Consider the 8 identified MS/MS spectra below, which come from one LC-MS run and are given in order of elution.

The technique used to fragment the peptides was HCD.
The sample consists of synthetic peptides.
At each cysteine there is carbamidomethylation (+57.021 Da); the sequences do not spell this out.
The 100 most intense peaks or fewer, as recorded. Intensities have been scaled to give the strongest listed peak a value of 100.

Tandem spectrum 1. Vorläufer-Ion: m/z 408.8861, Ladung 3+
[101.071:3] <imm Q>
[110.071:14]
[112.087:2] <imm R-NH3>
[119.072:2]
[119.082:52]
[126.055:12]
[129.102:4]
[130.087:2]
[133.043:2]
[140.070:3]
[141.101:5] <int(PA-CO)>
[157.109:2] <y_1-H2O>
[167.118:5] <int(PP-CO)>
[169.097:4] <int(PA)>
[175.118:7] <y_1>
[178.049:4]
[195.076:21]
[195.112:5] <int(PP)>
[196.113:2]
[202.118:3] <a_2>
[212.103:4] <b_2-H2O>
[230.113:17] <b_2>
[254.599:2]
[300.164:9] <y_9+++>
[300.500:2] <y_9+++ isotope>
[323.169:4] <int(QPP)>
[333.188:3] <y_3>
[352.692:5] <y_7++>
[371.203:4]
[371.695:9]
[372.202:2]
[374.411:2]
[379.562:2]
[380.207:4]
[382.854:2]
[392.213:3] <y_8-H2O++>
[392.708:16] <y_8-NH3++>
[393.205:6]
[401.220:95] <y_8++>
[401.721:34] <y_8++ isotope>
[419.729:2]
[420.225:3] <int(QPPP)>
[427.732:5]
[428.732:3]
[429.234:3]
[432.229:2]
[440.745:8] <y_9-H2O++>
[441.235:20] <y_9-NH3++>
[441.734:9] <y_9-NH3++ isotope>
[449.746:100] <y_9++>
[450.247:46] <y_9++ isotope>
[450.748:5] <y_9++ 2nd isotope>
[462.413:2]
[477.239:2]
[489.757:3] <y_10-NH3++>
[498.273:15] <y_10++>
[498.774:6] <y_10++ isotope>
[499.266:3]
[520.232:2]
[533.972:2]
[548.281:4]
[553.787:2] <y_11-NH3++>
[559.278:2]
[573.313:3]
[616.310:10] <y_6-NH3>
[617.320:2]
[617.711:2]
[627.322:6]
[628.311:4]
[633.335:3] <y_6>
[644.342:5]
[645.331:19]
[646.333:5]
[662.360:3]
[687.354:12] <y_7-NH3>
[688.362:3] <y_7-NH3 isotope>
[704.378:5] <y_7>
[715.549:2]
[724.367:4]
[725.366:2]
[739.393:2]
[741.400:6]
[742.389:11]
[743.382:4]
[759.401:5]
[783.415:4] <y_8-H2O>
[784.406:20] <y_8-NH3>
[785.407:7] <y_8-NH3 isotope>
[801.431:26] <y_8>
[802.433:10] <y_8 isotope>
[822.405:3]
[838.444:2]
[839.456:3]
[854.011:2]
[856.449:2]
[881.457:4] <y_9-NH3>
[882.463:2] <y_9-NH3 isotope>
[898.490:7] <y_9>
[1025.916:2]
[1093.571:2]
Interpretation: TQPPPAGSRTGR (prob. 99%)
Monoisotopic mass: 1223.6371 Da
Mass error: -0.5 ppm
Explained intensity: 66%

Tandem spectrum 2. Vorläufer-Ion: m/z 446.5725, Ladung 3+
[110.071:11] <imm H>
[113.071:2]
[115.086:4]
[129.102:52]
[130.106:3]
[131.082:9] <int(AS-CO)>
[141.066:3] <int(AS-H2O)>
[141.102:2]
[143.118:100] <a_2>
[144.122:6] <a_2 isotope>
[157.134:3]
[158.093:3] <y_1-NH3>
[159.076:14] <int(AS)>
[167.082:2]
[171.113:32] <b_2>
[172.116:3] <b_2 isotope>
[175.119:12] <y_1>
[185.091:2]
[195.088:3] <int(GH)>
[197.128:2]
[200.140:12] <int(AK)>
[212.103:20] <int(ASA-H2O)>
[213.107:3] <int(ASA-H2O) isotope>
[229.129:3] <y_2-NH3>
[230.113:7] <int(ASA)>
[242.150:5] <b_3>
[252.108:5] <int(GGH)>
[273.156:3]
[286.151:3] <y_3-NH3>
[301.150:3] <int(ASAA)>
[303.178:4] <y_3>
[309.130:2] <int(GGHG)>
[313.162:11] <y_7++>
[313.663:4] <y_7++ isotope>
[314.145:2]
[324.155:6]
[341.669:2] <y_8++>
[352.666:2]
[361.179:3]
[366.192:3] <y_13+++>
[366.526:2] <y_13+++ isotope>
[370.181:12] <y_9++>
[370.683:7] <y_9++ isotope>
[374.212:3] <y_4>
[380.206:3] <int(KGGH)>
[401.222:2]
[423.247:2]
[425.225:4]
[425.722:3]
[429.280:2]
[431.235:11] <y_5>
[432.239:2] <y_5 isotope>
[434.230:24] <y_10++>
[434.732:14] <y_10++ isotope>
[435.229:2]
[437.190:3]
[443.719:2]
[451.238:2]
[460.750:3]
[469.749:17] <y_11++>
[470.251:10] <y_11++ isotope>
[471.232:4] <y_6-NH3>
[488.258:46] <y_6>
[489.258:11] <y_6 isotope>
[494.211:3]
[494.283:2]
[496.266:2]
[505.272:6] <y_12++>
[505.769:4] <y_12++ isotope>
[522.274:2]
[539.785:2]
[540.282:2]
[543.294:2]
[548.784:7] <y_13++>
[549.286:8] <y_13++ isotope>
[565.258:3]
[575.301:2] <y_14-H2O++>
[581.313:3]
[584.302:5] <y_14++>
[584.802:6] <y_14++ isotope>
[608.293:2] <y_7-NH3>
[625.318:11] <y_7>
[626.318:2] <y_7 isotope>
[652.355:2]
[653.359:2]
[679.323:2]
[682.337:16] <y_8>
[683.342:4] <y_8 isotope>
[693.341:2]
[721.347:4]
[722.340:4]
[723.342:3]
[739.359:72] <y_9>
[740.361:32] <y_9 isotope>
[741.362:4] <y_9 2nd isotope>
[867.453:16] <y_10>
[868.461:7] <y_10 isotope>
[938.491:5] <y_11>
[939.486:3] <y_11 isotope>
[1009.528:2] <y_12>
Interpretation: GLASAAKGGHGGAGAR (prob. 99%)
Monoisotopic mass: 1336.6960 Da
Mass error: -0.2 ppm
Explained intensity: 81%

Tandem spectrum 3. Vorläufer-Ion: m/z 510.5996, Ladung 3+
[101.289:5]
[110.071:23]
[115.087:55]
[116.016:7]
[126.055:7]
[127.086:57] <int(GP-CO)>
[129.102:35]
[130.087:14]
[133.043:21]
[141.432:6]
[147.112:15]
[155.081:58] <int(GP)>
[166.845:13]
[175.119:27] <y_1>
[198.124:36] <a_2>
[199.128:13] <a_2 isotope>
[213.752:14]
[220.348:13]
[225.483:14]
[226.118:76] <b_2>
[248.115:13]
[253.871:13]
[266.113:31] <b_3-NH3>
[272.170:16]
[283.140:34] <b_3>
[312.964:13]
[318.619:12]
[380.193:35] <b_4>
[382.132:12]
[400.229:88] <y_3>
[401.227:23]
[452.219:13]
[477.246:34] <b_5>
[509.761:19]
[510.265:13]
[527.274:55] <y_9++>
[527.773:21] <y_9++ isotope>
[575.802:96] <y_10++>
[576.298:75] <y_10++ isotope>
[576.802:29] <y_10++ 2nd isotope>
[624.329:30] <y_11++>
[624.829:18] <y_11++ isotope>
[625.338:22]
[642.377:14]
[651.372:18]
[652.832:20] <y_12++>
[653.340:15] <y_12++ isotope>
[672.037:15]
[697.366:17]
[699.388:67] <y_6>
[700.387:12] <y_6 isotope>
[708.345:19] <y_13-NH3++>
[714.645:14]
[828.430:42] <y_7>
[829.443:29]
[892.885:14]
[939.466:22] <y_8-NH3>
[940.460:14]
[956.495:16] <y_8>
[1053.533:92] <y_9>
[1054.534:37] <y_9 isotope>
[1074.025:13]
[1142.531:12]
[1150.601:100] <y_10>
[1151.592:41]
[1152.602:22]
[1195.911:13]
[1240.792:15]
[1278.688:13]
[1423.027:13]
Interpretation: PQGPPPQEGNKPQR (prob. 99%)
Monoisotopic mass: 1528.7746 Da
Mass error: +1.5 ppm
Explained intensity: 65%

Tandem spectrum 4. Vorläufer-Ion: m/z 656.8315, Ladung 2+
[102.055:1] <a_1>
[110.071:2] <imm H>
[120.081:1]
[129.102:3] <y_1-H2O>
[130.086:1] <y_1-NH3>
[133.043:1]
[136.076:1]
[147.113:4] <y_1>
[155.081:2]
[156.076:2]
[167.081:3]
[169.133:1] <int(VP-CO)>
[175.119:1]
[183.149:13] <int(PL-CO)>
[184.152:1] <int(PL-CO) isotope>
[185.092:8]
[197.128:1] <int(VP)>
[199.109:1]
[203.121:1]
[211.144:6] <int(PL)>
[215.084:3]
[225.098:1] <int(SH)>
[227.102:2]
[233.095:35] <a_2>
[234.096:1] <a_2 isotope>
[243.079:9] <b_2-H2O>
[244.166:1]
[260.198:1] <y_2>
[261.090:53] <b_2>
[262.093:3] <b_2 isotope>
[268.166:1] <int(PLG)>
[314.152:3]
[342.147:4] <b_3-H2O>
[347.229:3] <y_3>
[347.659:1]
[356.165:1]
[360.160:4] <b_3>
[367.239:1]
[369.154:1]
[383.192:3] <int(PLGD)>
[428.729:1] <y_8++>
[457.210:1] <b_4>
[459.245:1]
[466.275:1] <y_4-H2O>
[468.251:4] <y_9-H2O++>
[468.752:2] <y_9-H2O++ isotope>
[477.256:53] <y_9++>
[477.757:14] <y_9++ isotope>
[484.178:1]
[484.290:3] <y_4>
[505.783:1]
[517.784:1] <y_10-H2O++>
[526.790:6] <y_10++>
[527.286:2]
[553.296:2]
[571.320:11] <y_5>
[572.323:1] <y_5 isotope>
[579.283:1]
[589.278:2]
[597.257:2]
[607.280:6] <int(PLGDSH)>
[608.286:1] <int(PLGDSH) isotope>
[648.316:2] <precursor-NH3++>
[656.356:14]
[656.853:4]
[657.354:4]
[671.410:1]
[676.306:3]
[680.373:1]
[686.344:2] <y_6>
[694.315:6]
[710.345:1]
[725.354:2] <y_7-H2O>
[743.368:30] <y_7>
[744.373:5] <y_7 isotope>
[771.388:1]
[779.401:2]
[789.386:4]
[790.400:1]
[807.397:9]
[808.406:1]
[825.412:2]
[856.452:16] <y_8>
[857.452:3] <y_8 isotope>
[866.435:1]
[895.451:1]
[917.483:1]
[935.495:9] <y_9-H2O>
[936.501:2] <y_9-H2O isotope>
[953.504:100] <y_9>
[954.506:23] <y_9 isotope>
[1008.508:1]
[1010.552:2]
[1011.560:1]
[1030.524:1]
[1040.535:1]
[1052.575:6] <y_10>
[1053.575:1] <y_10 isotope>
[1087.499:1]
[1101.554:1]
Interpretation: EMVPLGDSHSLK (prob. 99%)
Monoisotopic mass: 1311.6493 Da
Mass error: -0.6 ppm
Explained intensity: 80%

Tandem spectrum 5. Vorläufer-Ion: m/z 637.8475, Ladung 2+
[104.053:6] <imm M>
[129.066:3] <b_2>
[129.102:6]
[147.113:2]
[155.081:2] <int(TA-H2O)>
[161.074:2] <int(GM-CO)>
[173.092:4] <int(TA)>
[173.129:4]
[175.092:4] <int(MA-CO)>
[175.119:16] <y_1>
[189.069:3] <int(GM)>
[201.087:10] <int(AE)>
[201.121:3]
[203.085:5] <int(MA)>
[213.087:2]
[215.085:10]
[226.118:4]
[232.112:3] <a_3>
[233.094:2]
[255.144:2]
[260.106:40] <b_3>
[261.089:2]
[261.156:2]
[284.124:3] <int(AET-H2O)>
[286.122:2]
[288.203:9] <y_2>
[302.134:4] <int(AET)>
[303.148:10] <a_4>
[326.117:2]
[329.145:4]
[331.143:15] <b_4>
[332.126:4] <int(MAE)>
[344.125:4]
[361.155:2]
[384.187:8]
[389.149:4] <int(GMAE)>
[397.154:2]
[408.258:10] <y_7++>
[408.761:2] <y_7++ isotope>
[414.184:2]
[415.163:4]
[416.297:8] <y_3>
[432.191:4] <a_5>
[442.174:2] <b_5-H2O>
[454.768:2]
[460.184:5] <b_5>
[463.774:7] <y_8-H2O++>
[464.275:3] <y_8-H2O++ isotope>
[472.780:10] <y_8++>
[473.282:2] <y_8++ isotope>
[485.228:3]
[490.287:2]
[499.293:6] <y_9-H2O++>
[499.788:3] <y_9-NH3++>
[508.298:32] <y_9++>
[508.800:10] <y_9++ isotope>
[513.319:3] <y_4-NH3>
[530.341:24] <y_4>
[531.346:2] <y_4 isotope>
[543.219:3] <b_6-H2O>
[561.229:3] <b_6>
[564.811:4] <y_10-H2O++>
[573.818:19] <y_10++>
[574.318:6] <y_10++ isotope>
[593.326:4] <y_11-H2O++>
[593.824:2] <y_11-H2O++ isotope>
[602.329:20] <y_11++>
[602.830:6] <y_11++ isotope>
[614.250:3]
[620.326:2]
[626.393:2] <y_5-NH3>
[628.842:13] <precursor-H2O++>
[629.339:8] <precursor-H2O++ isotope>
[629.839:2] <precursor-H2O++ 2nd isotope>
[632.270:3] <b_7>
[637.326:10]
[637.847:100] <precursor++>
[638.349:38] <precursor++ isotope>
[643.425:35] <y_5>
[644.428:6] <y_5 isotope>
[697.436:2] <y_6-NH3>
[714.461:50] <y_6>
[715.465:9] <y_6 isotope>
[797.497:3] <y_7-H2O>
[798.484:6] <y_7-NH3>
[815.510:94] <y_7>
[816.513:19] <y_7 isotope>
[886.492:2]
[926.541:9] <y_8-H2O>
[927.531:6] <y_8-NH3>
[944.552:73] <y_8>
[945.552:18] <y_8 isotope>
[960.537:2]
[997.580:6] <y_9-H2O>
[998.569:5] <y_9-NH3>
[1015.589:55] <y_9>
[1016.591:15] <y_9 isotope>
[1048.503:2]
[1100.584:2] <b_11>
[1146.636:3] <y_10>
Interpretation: AGMAETALNKLR (prob. 99%)
Monoisotopic mass: 1273.6813 Da
Mass error: -0.6 ppm
Explained intensity: 90%

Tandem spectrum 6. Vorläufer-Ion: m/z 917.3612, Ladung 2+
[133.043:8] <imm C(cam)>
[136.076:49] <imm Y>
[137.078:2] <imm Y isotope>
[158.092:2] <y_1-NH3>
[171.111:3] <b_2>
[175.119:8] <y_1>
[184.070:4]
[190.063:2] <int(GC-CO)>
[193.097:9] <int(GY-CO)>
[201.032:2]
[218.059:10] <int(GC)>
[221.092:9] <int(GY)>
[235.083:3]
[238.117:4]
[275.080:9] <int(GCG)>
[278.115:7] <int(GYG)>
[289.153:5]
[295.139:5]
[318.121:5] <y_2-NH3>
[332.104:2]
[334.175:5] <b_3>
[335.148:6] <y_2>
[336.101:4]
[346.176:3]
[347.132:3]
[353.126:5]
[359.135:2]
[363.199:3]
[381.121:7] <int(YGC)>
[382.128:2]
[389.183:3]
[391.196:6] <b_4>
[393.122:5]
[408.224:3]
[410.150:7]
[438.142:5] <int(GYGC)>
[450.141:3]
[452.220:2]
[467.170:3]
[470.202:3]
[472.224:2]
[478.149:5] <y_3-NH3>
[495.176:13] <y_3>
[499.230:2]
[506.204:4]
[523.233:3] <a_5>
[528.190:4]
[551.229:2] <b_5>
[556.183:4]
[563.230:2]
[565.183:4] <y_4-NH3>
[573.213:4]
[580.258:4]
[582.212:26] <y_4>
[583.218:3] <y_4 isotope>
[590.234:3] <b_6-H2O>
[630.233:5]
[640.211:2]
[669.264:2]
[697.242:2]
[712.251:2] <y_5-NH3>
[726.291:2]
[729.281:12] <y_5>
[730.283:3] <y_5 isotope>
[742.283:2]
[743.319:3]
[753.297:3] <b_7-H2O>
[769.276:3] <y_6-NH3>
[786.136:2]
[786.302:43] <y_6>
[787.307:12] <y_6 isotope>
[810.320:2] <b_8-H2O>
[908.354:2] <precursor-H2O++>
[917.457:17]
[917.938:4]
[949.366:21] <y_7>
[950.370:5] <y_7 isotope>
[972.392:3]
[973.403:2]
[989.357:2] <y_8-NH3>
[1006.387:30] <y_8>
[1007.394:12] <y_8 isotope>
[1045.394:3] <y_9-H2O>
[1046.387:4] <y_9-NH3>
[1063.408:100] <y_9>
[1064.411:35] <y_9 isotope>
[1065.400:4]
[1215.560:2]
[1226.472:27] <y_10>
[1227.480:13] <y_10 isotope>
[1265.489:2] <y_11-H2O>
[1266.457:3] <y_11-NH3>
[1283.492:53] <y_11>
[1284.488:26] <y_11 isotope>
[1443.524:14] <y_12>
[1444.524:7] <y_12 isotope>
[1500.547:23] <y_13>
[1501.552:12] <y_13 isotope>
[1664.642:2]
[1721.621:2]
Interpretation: LGYGCGYGGYGFSCCR (prob. 99%)
Monoisotopic mass: 1832.7069 Da
Mass error: +0.5 ppm
Explained intensity: 81%

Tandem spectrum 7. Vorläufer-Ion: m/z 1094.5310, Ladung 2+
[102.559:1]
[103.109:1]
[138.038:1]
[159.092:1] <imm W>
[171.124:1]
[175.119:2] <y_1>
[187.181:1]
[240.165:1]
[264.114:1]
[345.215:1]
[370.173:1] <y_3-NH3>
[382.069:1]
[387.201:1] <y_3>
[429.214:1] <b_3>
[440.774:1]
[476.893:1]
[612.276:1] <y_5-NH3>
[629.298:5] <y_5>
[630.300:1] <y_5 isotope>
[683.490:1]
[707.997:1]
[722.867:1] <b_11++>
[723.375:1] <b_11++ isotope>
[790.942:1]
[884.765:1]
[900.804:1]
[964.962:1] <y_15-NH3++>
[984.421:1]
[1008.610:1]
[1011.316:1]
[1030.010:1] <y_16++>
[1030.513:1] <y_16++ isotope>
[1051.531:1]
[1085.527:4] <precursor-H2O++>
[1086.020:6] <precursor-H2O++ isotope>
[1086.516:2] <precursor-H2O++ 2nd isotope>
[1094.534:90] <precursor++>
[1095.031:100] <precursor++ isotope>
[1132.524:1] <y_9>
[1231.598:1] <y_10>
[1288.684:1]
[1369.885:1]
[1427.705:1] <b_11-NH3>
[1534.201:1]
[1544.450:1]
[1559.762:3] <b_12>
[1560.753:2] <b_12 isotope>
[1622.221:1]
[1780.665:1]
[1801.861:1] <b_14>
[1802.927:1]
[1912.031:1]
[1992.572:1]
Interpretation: ELWWEGRVFLQDQNPDR (prob. 99%)
Monoisotopic mass: 2187.0498 Da
Mass error: -1.1 ppm
Explained intensity: 96%

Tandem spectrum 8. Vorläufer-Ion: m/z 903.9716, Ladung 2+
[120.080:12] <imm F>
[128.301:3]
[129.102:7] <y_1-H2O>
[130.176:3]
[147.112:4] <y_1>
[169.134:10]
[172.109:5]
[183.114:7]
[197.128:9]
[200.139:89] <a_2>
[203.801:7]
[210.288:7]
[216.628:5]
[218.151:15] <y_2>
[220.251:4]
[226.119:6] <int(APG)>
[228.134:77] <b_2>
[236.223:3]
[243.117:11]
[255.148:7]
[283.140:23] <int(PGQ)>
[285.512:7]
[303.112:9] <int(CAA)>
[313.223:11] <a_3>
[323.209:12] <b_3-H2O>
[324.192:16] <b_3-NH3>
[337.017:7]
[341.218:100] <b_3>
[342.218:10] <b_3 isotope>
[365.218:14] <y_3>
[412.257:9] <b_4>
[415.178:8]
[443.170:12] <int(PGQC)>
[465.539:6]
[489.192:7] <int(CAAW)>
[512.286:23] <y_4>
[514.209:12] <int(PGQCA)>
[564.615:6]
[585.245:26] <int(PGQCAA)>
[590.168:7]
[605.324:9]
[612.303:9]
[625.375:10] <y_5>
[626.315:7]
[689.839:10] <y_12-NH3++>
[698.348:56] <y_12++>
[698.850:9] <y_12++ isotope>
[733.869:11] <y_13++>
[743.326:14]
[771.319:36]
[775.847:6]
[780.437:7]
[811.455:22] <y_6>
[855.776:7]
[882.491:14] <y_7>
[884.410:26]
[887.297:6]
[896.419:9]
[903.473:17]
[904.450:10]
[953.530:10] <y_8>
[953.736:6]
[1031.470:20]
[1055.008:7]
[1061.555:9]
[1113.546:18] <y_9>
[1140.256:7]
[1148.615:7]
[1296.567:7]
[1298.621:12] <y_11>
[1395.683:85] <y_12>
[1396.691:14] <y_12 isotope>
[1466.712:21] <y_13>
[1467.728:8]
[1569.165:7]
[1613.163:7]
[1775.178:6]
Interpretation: NLLAPGQCAAWIFFAK (prob. 99%)
Monoisotopic mass: 1805.9287 Da
Mass error: -0.0 ppm
Explained intensity: 68%